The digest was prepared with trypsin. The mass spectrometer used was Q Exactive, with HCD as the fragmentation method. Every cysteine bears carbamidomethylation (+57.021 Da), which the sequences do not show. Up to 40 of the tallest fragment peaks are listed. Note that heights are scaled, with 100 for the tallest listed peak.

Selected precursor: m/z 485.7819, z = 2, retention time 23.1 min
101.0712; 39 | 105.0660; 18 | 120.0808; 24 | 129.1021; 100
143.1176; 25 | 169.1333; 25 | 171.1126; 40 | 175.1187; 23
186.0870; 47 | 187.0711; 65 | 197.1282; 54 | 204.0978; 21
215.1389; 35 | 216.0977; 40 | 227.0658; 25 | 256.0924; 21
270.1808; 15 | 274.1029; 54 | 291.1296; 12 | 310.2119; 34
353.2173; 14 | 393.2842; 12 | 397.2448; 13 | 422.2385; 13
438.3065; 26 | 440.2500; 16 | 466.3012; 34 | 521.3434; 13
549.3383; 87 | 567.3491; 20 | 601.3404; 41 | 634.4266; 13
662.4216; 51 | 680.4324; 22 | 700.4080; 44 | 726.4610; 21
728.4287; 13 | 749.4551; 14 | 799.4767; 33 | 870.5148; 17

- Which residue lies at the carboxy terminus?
  Glycine, i.e. G.

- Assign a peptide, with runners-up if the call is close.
  ELKPVLSQG
ID confidence: 99%

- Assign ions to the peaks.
  549.3383 is b(5)-H2O | 187.0711 is y(2)-NH3 | 274.1029 is y(3)-NH3 | 662.4216 is b(6)-H2O | 186.0870 is y(2)-H2O | 101.0712 is imm Q | 215.1389 is a(2) | 310.2119 is internal-PVL | 438.3065 is internal-LKPV | 680.4324 is b(6) | 204.0978 is y(2) | 567.3491 is b(5) | 353.2173 is b(3)-H2O | 749.4551 is b(7)-H2O | 397.2448 is internal-PVLS | 728.4287 is y(7) | 291.1296 is y(3)
Likely also present: VAVVNQIAR (2+), giving 171.1126 is b(2) | 175.1187 is y(1) | 270.1808 is b(3) | 601.3404 is y(5) | 700.4080 is y(6) | 799.4767 is y(7) | 870.5148 is y(8)